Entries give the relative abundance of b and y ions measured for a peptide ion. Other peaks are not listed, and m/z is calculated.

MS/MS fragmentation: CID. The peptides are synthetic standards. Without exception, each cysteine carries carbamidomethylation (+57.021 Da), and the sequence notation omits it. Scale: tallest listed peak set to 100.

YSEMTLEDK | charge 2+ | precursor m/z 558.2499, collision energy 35
251.103 : 25% [b2+]
262.140 : 10% [y2+]
303.161 : 1% [y5++]
368.681 : 1% [y6++]
380.145 : 12% [b3+]
391.182 : 12% [y3+]
433.202 : 2% [y7++]
476.718 : 2% [y8++]
504.266 : 18% [y4+]
511.186 : 10% [b4+]
605.314 : 37% [y5+]
612.233 : 4% [b5+]
725.317 : 5% [b6+]
736.355 : 46% [y6+]
854.360 : 7% [b7+]
865.397 : 100% [y7+]
952.429 : 32% [y8+]
969.387 : 5% [b8+]

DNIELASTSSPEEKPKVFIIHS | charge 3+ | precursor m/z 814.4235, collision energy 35
230.077 : 2% [b2+]
235.142 : 1% [y4++]
243.109 : 3% [y2+]
343.161 : 5% [b3+]
356.193 : 3% [y3+]
358.211 : 1% [y6++]
422.258 : 1% [y7++]
469.277 : 1% [y4+]
472.204 : 10% [b4+]
534.832 : 2% [y9++]
585.288 : 9% [b5+]
599.353 : 2% [y10++]
616.345 : 2% [y5+]
656.325 : 9% [b6+]
663.874 : 1% [y11++]
712.401 : 13% [y12++]
715.414 : 2% [y6+]
743.357 : 5% [b7+]
751.354 : 1% [b14++]
755.917 : 21% [y13++]
799.433 : 20% [y14++]
799.881 : 20% [b15++]
843.509 : 1% [y7+]
844.405 : 2% [b8+]
849.957 : 27% [y15++]
893.473 : 88% [y16++]
913.463 : 3% [b17++]
928.991 : 100% [y17++]
931.437 : 3% [b9+]
940.561 : 5% [y8+]
985.533 : 65% [y18++]
986.997 : 23% [b18++]
1018.469 : 1% [b10+]
1043.539 : 3% [b19++]
1050.055 : 66% [y19++]
1068.656 : 2% [y9+]
1100.081 : 16% [b20++]
1106.597 : 10% [y20++]
1115.521 : 1% [b11+]
1163.618 : 1% [y21++]
1168.610 : 1% [b21++]
1197.699 : 1% [y10+]
1244.564 : 1% [b12+]
1326.742 : 1% [y11+]
1373.607 : 1% [b13+]
1423.794 : 1% [y12+]
1501.702 : 1% [b14+]
1510.826 : 1% [y13+]
1597.858 : 1% [y14+]
1598.754 : 1% [b15+]
1698.906 : 1% [y15+]
1726.849 : 1% [b16+]
1856.975 : 1% [y17+]
1970.059 : 1% [y18+]

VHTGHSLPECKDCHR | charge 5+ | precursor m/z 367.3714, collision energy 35
156.593 : 1% [y2++]
158.074 : 1% [y3+++]
169.595 : 1% [b3++]
175.119 : 7% [y1+]
178.092 : 1% [b5+++]
196.417 : 1% [y4+++]
198.106 : 1% [b4++]
207.103 : 1% [b6+++]
236.608 : 77% [y3++]
239.115 : 1% [y5+++]
266.635 : 9% [b5++]
277.149 : 1% [b8+++]
292.459 : 100% [y6+++]
294.121 : 4% [y4++]
310.151 : 4% [b6++]
312.178 : 4% [y2+]
320.163 : 1% [b9+++]
338.182 : 3% [b3+]
358.169 : 22% [y5++]
367.824 : 1% [y8+++]
373.506 : 1% [b10+++]
405.518 : 4% [y9+++]
434.529 : 34% [y10+++]
438.184 : 20% [y6++]
454.547 : 60% [b12+++]
472.209 : 5% [y3+]
479.741 : 26% [b9++]
480.215 : 26% [y11+++]
499.222 : 1% [y12+++]
502.705 : 6% [y7++]
507.891 : 1% [b13+++]
532.263 : 2% [b5+]
551.232 : 27% [y8++]
553.577 : 1% [b14+++]
559.756 : 1% [b10++]
587.235 : 2% [y4+]
607.774 : 1% [y9++]
619.295 : 1% [b6+]
623.803 : 1% [b11++]
651.290 : 1% [y10++]
681.317 : 1% [b12++]
715.330 : 2% [y5+]
732.379 : 5% [b7+]
748.330 : 1% [y12++]
875.361 : 1% [y6+]
958.474 : 1% [b9+]
1101.456 : 1% [y8+]

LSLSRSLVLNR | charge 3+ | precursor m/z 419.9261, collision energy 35
145.085 : 1% [y2++]
175.119 : 2% [y1+]
201.123 : 12% [b2+]
251.161 : 3% [y4++]
279.174 : 1% [b5++]
289.162 : 4% [y2+]
307.703 : 1% [y5++]
314.207 : 1% [b3+]
322.690 : 1% [b6++]
351.219 : 1% [y6++]
379.232 : 10% [b7++]
401.239 : 3% [b4+]
402.246 : 17% [y3+]
428.766 : 7% [b8++]
429.269 : 7% [y7++]
472.785 : 12% [y8++]
485.308 : 1% [b9++]
501.314 : 11% [y4+]
529.327 : 100% [y9++]
542.330 : 1% [b10++]
557.341 : 2% [b5+]
572.844 : 47% [y10++]
614.398 : 1% [y5+]
644.373 : 1% [b6+]
701.430 : 1% [y6+]
757.457 : 2% [b7+]
856.525 : 1% [b8+]
857.532 : 1% [y7+]
969.609 : 1% [b9+]

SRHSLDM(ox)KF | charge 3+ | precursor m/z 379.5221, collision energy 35
122.574 : 1% [b2++]
166.086 : 34% [y1+]
191.103 : 9% [b3++]
221.112 : 5% [y3++]
234.619 : 16% [b4++]
244.140 : 15% [b2+]
278.625 : 3% [y4++]
291.161 : 20% [b5++]
294.181 : 10% [y2+]
335.167 : 29% [y5++]
348.675 : 100% [b6++]
378.683 : 1% [y6++]
381.199 : 1% [b3+]
422.193 : 18% [b7++]
441.217 : 40% [y3+]
447.213 : 2% [y7++]
468.231 : 19% [b4+]
486.240 : 50% [b8++]
525.263 : 1% [y8++]
556.244 : 56% [y4+]
581.315 : 5% [b5+]
669.328 : 10% [y5+]
696.342 : 9% [b6+]
756.360 : 4% [y6+]
843.378 : 5% [b7+]

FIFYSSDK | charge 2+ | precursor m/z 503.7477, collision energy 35
147.113 : 1% [y1+]
261.160 : 26% [b2+]
262.140 : 4% [y2+]
300.137 : 1% [y5++]
349.172 : 1% [y3+]
373.671 : 1% [y6++]
408.228 : 4% [b3+]
430.213 : 1% [y7++]
436.204 : 4% [y4+]
571.292 : 1% [b4+]
599.267 : 11% [y5+]
658.324 : 1% [b5+]
746.336 : 100% [y6+]
859.420 : 2% [y7+]
860.383 : 1% [b7+]

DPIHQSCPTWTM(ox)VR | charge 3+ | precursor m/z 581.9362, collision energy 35
175.119 : 2% [y1+]
211.115 : 1% [y3++]
213.087 : 1% [b2+]
232.119 : 1% [b4++]
261.639 : 1% [y4++]
274.187 : 5% [y2+]
326.171 : 3% [b3+]
339.664 : 3% [b6++]
354.679 : 11% [y5++]
405.202 : 1% [y6++]
419.679 : 35% [b7++]
421.223 : 13% [y3+]
453.729 : 100% [y7++]
463.230 : 5% [b4+]
518.729 : 64% [b9++]
522.270 : 65% [y4+]
533.744 : 7% [y8++]
577.260 : 2% [y9++]
591.289 : 2% [b5+]
611.769 : 51% [b10++]
641.289 : 1% [y10++]
662.293 : 9% [b11++]
678.321 : 6% [b6+]
708.350 : 49% [y5+]
735.811 : 10% [b12++]
766.361 : 1% [y12++]
785.345 : 6% [b13++]
809.397 : 7% [y6+]
838.351 : 57% [b7+]
906.450 : 29% [y7+]
935.404 : 1% [b8+]
1036.452 : 8% [b9+]
1066.481 : 1% [y8+]
1153.513 : 1% [y9+]
1222.531 : 1% [b10+]

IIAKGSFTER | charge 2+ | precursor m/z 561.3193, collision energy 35
175.119 : 7% [y1+]
227.175 : 8% [b2+]
242.168 : 11% [b5++]
298.213 : 9% [b3+]
304.162 : 2% [y2+]
320.158 : 1% [y5++]
348.669 : 1% [y6++]
359.218 : 1% [b7++]
405.209 : 3% [y3+]
412.717 : 13% [y7++]
426.307 : 3% [b4+]
448.235 : 67% [y8++]
474.263 : 1% [b9++]
483.329 : 3% [b5+]
504.777 : 12% [y9++]
552.278 : 100% [y4+]
570.361 : 1% [b6+]
639.310 : 6% [y5+]
696.331 : 66% [y6+]
717.429 : 1% [b7+]
818.477 : 16% [b8+]
824.426 : 14% [y7+]
895.463 : 32% [y8+]
947.520 : 6% [b9+]
1008.547 : 1% [y9+]

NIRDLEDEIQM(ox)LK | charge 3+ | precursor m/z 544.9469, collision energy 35
192.621 : 1% [b3++]
204.120 : 1% [y3++]
228.134 : 6% [b2+]
250.135 : 1% [b4++]
260.197 : 6% [y2+]
268.149 : 3% [y4++]
306.677 : 2% [b5++]
384.235 : 2% [b3+]
407.232 : 24% [y3+]
499.262 : 4% [b4+]
511.247 : 4% [y8++]
535.291 : 100% [y4+]
549.775 : 16% [b9++]
567.789 : 1% [y9++]
612.346 : 10% [b5+]
613.804 : 13% [b10++]
625.303 : 1% [y10++]
648.375 : 50% [y5+]
687.322 : 15% [b11++]
703.353 : 28% [y11++]
741.389 : 33% [b6+]
743.864 : 32% [b12++]
777.417 : 12% [y6+]
856.416 : 11% [b7+]
892.444 : 17% [y7+]
985.458 : 39% [b8+]
1021.487 : 1% [y8+]
1098.543 : 2% [b9+]
1134.571 : 1% [y9+]
1226.601 : 1% [b10+]
1249.598 : 1% [y10+]
1373.637 : 1% [b11+]

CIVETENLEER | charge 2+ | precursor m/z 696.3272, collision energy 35
274.122 : 35% [b2+]
304.162 : 8% [y2+]
373.190 : 26% [b3+]
395.190 : 1% [y6++]
433.204 : 23% [y3+]
502.233 : 20% [b4+]
510.236 : 3% [y8++]
546.288 : 25% [y4+]
559.770 : 6% [y9++]
603.281 : 10% [b5+]
616.312 : 2% [y10++]
660.331 : 42% [y5+]
732.323 : 7% [b6+]
789.374 : 24% [y6+]
846.366 : 3% [b7+]
890.421 : 59% [y7+]
959.450 : 7% [b8+]
1019.464 : 72% [y8+]
1088.493 : 7% [b9+]
1118.532 : 100% [y9+]
1217.535 : 5% [b10+]
1231.616 : 1% [y10+]

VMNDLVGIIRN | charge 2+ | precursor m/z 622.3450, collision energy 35
231.116 : 4% [b2+]
289.162 : 15% [y2+]
336.214 : 1% [y6++]
345.159 : 2% [b3+]
402.246 : 45% [y3+]
450.269 : 1% [y8++]
460.186 : 6% [b4+]
507.291 : 7% [y9++]
515.330 : 12% [y4+]
556.318 : 63% [b10++]
572.352 : 100% [y5+]
573.270 : 41% [b5+]
671.420 : 40% [y6+]
672.339 : 42% [b6+]
729.360 : 6% [b7+]
784.504 : 9% [y7+]
842.444 : 27% [b8+]
899.531 : 7% [y8+]
955.528 : 15% [b9+]
1013.574 : 23% [y9+]
1111.629 : 14% [b10+]
1144.614 : 1% [y10+]

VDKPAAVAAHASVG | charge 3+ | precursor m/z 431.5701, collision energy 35
172.102 : 1% [b3++]
175.108 : 5% [y2+]
215.103 : 2% [b2+]
256.147 : 1% [b5++]
262.140 : 1% [y3+]
271.140 : 1% [y6++]
291.666 : 3% [b6++]
306.659 : 9% [y7++]
333.177 : 1% [y4+]
341.200 : 22% [b7++]
343.198 : 2% [b3+]
356.193 : 9% [y8++]
376.719 : 9% [b8++]
391.711 : 9% [y9++]
412.237 : 3% [b9++]
427.230 : 1% [y10++]
440.250 : 1% [b4+]
470.236 : 1% [y5+]
475.756 : 1% [y11++]
480.767 : 4% [b10++]
511.287 : 2% [b5+]
516.285 : 3% [b11++]
539.804 : 5% [y12++]
541.273 : 11% [y6+]
559.801 : 76% [b12++]
582.325 : 11% [b6+]
597.317 : 8% [y13++]
609.336 : 100% [b13++]
612.310 : 23% [y7+]
681.393 : 6% [b7+]
711.378 : 1% [y8+]
752.430 : 1% [b8+]
823.467 : 1% [b9+]
853.453 : 1% [y10+]
950.505 : 1% [y11+]
1118.595 : 1% [b12+]